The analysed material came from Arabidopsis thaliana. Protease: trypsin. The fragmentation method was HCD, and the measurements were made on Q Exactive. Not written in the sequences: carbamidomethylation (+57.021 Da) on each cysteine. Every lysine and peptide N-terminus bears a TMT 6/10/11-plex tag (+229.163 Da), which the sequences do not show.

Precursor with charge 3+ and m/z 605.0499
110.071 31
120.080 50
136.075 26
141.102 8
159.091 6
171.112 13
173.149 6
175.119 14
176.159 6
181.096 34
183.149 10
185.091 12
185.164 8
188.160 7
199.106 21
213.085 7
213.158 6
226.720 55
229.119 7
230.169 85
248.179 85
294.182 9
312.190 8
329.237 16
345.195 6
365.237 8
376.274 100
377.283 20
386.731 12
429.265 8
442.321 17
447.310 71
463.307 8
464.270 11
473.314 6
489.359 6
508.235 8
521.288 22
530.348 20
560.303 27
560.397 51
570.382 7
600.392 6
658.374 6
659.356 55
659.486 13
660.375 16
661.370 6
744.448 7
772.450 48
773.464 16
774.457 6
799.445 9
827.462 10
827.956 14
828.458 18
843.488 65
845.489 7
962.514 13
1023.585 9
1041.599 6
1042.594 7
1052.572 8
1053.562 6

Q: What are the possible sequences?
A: QAMVLAPTIVLAK (99%)

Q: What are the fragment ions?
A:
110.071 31 ?
120.080 50 ?
136.075 26 ?
141.102 8 ?
159.091 6 ?
171.112 13 ?
173.149 6 ?
175.119 14 ?
176.159 6 ?
181.096 34 ?
183.149 10 ?
185.091 12 ?
185.164 8 ?
188.160 7 ?
199.106 21 ?
213.085 7 ?
213.158 6 ?
226.720 55 ?
229.119 7 ?
230.169 85 whole tag
248.179 85 ?
294.182 9 internal PTI-H2O
312.190 8 internal PTI
329.237 16 ?
345.195 6 ?
365.237 8 ?
376.274 100 y1
377.283 20 y1 iso1
386.731 12 ?
429.265 8 b2
442.321 17 ?
447.310 71 y2
463.307 8 ?
464.270 11 ?
473.314 6 ?
489.359 6 ?
508.235 8 ?
521.288 22 ?
530.348 20 ?
560.303 27 b3
560.397 51 y3
570.382 7 ?
600.392 6 ?
658.374 6 ?
659.356 55 b4
659.486 13 ?
660.375 16 ?
661.370 6 ?
744.448 7 ?
772.450 48 b5
773.464 16 b5 iso1
774.457 6 b5 iso2
799.445 9 ?
827.462 10 ?
827.956 14 ?
828.458 18 ?
843.488 65 b6
845.489 7 ?
962.514 13 ?
1023.585 9 b8-H2O
1041.599 6 b8
1042.594 7 b8 iso1
1052.572 8 ?
1053.562 6 ?

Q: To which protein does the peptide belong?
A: ATP-dependent DNA helicase At3g02060, chloroplastic (At3g02060, F4JFJ3), residues 321 to 333 (not unique: other genes encoding it, 2).

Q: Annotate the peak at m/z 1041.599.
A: The ion at m/z 1041.599 is b8, corresponding to the first 8 residues (QAMVLAPT), charge 1+.

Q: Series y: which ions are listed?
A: y1, y2 and y3.